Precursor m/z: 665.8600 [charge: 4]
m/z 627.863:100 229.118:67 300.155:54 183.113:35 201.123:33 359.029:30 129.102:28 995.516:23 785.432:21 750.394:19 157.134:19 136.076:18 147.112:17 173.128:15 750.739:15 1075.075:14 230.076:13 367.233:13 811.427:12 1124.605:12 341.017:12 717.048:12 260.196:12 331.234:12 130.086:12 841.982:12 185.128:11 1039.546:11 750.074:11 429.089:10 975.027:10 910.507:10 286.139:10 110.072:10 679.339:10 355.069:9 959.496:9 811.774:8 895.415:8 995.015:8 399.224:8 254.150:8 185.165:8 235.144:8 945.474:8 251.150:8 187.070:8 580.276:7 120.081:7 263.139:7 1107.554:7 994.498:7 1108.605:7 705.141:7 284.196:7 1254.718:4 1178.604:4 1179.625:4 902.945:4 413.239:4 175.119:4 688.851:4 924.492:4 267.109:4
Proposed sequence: LDALVAEEHLTVDARVYSYALALK, 99%
Elemental formula: C121H194N30O37; Precursor mass error: -4.2 ppm; Explained intensity: 63%; Bonds covered: 13 of 23; Source protein: ADP-sugar pyrophosphatase (NUDT5, Q9UKK9); Observed mass: 2659.411 Da
Fragment assignments:
110.072	imm. H
129.102	y1-H2O
130.086	y1-NH3
136.076	imm. Y
147.112	y1
157.134	internal-AL-CO
185.128	internal-AL
187.070	internal-DA
201.123	a2
229.118	b2
235.144	internal-VY-CO
251.150	internal-HL
260.196	y2
263.139	internal-VY
267.109	internal-EH
284.196	internal-ALV
286.139	internal-VDA
300.155	b3
331.234	y3
399.224	internal-DALV
413.239	b4
627.863	y11++
717.048	y19+++
750.074	y20+++
785.432	y14++
841.982	y15++
910.507	y16++
975.027	y17++
1039.546	y18++
1075.075	y19++
1124.605	y20++
1254.718	y11

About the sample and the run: The sample analysed here came from Homo sapiens. Enzyme: trypsin. The technique used to fragment the peptides was HCD.